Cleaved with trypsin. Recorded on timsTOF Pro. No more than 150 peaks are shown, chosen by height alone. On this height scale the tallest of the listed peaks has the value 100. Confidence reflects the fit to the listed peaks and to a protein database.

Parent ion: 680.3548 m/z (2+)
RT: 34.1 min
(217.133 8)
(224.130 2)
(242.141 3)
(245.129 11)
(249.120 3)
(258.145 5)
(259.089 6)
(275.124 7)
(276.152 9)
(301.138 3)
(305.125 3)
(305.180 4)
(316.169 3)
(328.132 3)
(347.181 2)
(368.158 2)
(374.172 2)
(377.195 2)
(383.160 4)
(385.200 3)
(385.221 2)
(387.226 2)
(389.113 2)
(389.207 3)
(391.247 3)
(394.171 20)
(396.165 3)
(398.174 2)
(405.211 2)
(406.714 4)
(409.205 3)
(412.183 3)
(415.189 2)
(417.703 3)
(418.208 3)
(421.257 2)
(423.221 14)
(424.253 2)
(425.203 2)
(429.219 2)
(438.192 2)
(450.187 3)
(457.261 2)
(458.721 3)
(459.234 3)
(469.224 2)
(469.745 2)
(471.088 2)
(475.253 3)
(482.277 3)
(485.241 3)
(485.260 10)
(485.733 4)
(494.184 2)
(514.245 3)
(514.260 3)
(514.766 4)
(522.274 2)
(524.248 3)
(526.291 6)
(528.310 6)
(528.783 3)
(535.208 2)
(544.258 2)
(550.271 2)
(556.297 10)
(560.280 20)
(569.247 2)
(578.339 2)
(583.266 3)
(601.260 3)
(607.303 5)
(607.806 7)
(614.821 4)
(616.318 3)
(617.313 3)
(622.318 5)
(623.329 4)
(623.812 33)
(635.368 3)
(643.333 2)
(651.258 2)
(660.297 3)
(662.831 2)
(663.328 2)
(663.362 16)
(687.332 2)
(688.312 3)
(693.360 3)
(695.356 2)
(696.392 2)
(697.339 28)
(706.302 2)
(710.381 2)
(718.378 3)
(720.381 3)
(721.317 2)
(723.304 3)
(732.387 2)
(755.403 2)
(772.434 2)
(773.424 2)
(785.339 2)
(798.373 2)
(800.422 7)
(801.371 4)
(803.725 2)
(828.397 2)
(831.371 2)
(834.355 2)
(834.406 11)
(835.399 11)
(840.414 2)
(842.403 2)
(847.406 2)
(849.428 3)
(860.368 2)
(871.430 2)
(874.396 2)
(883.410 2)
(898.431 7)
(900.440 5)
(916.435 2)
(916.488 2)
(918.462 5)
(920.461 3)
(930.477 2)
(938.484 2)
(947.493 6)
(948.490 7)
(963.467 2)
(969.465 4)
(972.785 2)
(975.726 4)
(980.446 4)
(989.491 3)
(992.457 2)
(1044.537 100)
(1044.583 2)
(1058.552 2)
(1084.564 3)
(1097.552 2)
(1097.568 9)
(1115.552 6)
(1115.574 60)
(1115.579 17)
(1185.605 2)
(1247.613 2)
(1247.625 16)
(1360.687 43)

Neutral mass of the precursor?
The m/z less the proton mass (1.00728), all multiplied by 2, is 1358.695 Da.

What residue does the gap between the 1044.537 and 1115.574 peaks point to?
For a gap of 71.037, the match is alanine (A), with residue mass 71.037.

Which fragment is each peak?
276.15 is y2 +EK, 423.22 is y3 +F, 560.28 is y4 +H, 697.34 is y5 +H, 834.41 is y6 +H, 417.70 is y6²⁺, 947.49 is y7 +I, 1044.54 is y8 +P, 1115.57 is y9 +A, 623.81 is y10²⁺ +M, 245.13 is b2 +LM, 316.17 is b3 +A, 663.36 is b6 +PIH, 800.42 is b7 +H, 1084.56 is b9 +HF, 607.30 is b10²⁺ +E, 258.15 is y2-H2O, 405.21 is y3-H2O, 514.26 is y8-NH3²⁺, 1097.57 is y9-H2O, 217.13 is a2, 635.37 is a6, 275.12 is internal HH, 412.18 is internal HHH, 485.26 is internal PIHH, 622.32 is internal PIHHH, 514.77 is y8-NH3²⁺ 13C, 607.81 is b10²⁺ 13C, 948.49 is y7 13C

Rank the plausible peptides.
LMAPIHHHFEK, 99%